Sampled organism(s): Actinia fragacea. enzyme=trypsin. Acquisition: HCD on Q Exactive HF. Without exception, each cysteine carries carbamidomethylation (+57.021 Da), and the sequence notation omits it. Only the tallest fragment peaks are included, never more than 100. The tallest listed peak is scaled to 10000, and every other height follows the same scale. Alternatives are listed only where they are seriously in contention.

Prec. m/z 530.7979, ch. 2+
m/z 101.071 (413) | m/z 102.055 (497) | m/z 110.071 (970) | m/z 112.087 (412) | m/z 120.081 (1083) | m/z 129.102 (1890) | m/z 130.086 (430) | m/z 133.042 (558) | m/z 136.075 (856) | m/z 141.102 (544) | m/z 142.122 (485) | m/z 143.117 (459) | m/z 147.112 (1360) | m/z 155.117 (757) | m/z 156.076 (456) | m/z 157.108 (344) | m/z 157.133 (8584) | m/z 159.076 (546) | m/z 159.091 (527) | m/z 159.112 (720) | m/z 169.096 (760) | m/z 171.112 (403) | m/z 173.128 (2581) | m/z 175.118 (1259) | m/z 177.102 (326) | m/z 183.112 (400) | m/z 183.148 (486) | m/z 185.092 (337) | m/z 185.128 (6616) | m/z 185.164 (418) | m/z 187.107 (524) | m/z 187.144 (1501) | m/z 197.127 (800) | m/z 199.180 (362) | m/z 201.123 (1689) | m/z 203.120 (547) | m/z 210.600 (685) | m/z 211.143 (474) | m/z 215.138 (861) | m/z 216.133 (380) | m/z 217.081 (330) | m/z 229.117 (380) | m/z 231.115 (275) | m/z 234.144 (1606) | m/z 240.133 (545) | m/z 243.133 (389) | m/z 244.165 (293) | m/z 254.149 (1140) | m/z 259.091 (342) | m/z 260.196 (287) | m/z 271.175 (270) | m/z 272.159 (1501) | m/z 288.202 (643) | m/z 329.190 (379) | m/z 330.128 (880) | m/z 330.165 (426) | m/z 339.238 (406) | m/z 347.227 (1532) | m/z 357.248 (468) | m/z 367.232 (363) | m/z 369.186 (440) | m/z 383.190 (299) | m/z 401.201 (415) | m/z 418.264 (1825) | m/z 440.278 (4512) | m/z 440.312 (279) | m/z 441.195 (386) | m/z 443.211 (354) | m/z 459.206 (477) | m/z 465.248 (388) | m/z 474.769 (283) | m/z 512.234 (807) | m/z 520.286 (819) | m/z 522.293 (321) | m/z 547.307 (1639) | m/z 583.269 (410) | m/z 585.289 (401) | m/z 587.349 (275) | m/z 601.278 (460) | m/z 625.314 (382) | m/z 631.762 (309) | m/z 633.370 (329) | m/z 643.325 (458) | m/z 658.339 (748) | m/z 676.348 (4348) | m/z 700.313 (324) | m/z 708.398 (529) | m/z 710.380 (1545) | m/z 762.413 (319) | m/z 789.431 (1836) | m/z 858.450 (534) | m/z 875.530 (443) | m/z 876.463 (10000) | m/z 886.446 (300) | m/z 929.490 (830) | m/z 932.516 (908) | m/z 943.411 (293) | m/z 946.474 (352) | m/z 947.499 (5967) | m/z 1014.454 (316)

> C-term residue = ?
K (lysine).

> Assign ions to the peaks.
147.112 y1; 234.144 y2; 347.227 y3; 418.264 y4; 547.307 y5; 676.348 y6; 789.431 y7; 876.463 y8; 947.499 y9; 185.128 b2; 272.159 b3; 643.325 b6; 129.102 y1-H2O; 130.086 y1-NH3; 216.133 y2-H2O; 658.339 y6-H2O; 330.165 y6-NH3++; 858.450 y8-H2O; 929.490 y9-H2O; 465.248 y9-H2O++; 254.149 b3-H2O; 367.232 b4-H2O; 625.314 b6-H2O; 157.133 a2; 244.165 a3; 159.076 internal AS; 173.128 internal SL-CO; 183.112 internal SL-H2O; 201.123 internal SL; 215.138 internal LE-CO; 243.133 internal LE; 259.091 internal EE; 330.128 internal EEA; 401.201 internal ASLE; 443.211 internal LEEA; 459.206 internal SLEE; 102.055 imm. E

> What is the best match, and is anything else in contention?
{"IASLEEALSK": 0.99}

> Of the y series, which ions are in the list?
y1, y2, y3, y4, y5, y6, y7, y8 and y9.